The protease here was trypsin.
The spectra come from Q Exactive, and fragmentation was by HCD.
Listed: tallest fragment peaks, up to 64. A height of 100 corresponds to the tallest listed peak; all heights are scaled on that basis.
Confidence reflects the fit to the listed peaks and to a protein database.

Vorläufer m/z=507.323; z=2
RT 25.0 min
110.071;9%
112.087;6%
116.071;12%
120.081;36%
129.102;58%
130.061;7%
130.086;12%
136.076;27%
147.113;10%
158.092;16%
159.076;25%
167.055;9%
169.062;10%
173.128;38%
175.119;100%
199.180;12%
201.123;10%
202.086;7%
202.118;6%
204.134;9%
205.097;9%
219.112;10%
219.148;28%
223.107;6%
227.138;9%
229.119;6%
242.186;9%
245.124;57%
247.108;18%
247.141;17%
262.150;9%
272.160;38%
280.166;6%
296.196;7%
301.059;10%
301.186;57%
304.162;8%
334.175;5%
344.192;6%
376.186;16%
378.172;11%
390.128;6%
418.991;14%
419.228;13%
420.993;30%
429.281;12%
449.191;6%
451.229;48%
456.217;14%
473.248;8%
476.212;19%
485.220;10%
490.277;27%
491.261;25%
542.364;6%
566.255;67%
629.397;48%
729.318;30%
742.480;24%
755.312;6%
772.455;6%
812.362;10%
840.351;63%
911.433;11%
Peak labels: y1-H2O = 129.102; y1-NH3 = 130.086; y1 = 147.113; b2 = 159.076; y2 = 204.134; b3 = 272.160; y3 = 301.186; y4 = 429.281; y5 = 542.364; y6 = 629.397; y7 = 742.480
Peptide: TGLISLKPGK
Confidence in the match: 99%
Formula: C46H84N12O13 | Monoisotopic mass: 1012.6281 Da | Matched intensity: 24% | Bond coverage: 8 of 9 | Order taken from the database: T1-G2